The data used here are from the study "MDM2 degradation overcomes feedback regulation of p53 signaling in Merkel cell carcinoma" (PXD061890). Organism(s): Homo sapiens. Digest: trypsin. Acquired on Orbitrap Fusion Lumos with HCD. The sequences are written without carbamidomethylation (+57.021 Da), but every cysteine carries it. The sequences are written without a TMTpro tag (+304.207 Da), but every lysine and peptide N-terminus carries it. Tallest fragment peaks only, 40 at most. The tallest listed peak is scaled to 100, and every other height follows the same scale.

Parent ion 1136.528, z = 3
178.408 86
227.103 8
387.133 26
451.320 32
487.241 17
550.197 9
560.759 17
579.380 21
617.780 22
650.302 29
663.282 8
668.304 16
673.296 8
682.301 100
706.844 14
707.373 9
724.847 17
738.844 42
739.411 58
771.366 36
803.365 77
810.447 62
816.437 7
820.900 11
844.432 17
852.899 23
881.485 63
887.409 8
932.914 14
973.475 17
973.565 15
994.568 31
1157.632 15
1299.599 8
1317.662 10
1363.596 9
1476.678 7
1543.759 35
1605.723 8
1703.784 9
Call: ICEHEM(ox)NEIEVCPECYLAACQK
Confidence in the match: very strong, 99%
Modifications: oxidation on M6; Formula: C130[13C]14H229N33[15N]4O47S5; Explained intensity: 77%; From protein: MYND-type zinc finger-containing chromatin reader ZMYND8 (ZMYND8, Q9ULU4); Protein positions: 244-265; Organism: Homo sapiens; Residues whose order the peaks leave open: I1-E3, P13-E14
Ions assigned: 451.320 = y1, 579.380 = y2, 739.411 = y3, 810.447 = y4, 881.485 = y5, 994.568 = y6, 1157.632 = y7, 1317.662 = y8, 1543.759 = y10, 1703.784 = y11, 707.373 = b3, 844.432 = b4, 973.475 = b5, 487.241 = b5++, 560.759 = b6++, 617.780 = b7++, 1363.596 = b8, 682.301 = b8++, 1476.678 = b9, 738.844 = b9++, 1605.723 = b10, 803.365 = b10++, 852.899 = b11++, 932.914 = b12++, 1299.599 = b8-CH4SO, 673.296 = b8-H2O++, 816.437 = a4, 227.103 = PE internal, 387.133 = CPE internal, 550.197 = PECY internal, 663.282 = PECYL internal